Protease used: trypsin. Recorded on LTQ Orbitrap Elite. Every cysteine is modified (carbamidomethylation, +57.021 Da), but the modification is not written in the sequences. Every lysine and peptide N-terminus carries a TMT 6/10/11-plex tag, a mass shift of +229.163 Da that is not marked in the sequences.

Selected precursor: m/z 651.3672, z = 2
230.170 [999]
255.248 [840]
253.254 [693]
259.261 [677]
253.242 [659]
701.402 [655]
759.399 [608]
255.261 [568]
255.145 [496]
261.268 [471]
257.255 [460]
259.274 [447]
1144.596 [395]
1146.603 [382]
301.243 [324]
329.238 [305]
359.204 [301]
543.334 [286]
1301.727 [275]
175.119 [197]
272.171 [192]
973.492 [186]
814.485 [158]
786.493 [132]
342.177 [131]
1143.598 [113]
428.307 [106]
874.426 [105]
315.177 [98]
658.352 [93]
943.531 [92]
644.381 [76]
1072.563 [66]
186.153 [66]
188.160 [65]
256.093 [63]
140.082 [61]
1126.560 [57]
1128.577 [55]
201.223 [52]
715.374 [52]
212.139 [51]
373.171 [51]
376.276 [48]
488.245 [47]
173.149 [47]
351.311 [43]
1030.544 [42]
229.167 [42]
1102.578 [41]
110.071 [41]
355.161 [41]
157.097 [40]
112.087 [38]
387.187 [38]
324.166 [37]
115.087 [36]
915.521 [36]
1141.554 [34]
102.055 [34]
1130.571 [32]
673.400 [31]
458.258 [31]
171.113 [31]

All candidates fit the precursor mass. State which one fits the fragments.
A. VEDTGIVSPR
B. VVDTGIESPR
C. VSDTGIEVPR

VVDTGIESPR, option B. b and y ions with a match: 7 for A, 15 for B and 5 for C.

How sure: near certain, 99%
Explained peaks:
- intact tag, 230.170
- b5, 701.402
- y7, 759.399
- y2-NH3, 255.145
- a1, 301.243
- b1, 329.238
- y3, 359.204
- b3, 543.334
- parent, 1301.727
- y1, 175.119
- y2, 272.171
- y9, 973.492
- b6, 814.485
- a6, 786.493
- y3-NH3, 342.177
- b2, 428.307
- y8, 874.426
- y6, 658.352
- b7, 943.531
- b4, 644.381
- int. VDTG, 373.171
- y4, 488.245
- immonium R-NH3, 112.087
- int. DTGI, 387.187
- immonium E, 102.055